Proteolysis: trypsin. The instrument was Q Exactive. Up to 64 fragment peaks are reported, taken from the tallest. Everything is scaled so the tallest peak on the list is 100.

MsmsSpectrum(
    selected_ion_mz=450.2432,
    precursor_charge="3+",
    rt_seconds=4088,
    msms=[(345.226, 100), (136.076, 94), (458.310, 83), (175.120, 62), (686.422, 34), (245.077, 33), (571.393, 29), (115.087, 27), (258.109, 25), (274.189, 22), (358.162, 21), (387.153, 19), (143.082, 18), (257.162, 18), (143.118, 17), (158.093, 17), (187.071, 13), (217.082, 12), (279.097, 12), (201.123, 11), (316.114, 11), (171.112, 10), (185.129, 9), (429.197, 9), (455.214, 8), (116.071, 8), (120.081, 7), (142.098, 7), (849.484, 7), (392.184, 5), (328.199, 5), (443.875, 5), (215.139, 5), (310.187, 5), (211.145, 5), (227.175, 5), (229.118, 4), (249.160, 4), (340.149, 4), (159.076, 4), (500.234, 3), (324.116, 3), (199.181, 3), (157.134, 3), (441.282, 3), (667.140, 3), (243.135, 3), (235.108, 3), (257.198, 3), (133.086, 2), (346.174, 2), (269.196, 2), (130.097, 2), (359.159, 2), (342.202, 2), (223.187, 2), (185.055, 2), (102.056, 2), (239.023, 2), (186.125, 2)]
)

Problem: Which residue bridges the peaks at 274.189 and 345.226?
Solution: Peak-to-peak difference 71.037; matches alanine (A), residue mass 71.037.

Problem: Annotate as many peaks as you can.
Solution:
y1 +R: 175.12
y2 +V: 274.19
y3 +A: 345.23
y4 +L: 458.31
y5 +L: 571.39
y6 +D: 686.42
y7 +Y: 849.48
b2 +AA: 143.08
b3 +D: 258.11
b4 +E: 387.15
b5 +L: 500.23
y1-NH3: 158.09
y2-NH3: 257.16
y3-NH3: 328.20
y4-NH3: 441.28
a2: 115.09
a4: 359.16
int AV-CO: 143.12
int LA-CO: 157.13
int AD-CO: 159.08
int AV: 171.11
int LA: 185.13
int AD: 187.07
int LL-CO: 199.18
int DL-CO: 201.12
int EL-CO: 215.14
int DE-CO: 217.08
int LL: 227.18
int DL: 229.12
int EL: 243.14
int DE: 245.08
int YD: 279.10
int ADE: 316.11
int DEL-H2O: 340.15
int DLL: 342.20
int DEL: 358.16
int LYD: 392.18
int ADEL: 429.20
imm. E: 102.06
imm. Y: 136.08

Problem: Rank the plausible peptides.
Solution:
1. AADELYDLLAVR (99%)

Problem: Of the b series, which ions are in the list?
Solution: b2, b3, b4 and b5.

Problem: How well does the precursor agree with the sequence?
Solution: A theoretical m/z of 450.2418 puts the error at +3.2 ppm.

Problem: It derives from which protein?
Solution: RelA/SpoT family protein (HMPREF9195_01910, A0AA87NL38, Treponema medium), residues 265 to 276.